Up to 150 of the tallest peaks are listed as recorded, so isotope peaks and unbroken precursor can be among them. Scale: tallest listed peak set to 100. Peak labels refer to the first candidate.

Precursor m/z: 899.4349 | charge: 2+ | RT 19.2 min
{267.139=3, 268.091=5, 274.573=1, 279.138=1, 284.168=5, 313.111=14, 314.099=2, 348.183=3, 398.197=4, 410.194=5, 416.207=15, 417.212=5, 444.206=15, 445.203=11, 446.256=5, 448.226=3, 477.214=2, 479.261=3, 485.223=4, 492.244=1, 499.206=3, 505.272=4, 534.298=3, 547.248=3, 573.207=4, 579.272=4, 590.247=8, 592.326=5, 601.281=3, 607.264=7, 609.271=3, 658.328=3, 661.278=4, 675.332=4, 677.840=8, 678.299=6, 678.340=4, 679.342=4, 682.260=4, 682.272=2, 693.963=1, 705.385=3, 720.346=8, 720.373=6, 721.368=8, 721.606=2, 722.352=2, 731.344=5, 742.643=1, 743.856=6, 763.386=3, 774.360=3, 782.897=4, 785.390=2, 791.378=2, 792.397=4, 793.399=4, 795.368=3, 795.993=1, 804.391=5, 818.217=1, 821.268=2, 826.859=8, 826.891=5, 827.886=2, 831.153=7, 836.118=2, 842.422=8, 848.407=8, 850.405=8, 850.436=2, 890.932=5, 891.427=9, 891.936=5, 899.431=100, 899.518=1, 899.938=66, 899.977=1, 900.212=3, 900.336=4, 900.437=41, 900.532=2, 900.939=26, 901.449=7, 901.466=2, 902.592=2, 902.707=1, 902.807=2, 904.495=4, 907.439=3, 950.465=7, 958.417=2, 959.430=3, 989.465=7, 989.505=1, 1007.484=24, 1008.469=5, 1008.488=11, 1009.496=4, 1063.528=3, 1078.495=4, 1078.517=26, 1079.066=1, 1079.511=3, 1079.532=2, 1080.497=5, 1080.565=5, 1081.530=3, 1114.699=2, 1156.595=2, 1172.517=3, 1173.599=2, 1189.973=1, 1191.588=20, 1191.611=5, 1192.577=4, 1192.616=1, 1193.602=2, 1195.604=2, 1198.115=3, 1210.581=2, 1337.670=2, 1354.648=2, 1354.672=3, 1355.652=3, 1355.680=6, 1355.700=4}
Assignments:
267.139 → y2-NH3
284.168 → y2
313.111 → b3-H2O
314.099 → b3-NH3
416.207 → a4
417.212 → a4+i
444.206 → b4
492.244 → TNIY internal
579.272 → a5
590.247 → b5-NH3
607.264 → b5
677.840 → y12²⁺
678.340 → y12²⁺+i
720.346 → b6
720.373 → y6
774.360 → b7-NH3
782.897 → y14-NH3²⁺
791.378 → b7
848.407 → b8
890.932 → p-NH3²⁺
891.427 → p-NH3²⁺+i
891.936 → p-NH3²⁺+2i
899.431 → p²⁺
899.938 → p²⁺+i
950.465 → y8
989.465 → y9-H2O
1007.484 → y9
1008.488 → y9+i
1009.496 → y9+2i
1078.495 → b10
1078.517 → y10
1079.511 → y10+i
1173.599 → y11-H2O
1191.611 → y11
1192.616 → y11+i
1354.672 → y12
Proposed sequence: DTNIYLAGTEEGHIHK, 90%
Mods: none | Calculated mass: 1796.8693 Da

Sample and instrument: The enzyme used for digestion was trypsin. Mass spectrometer: timsTOF Pro.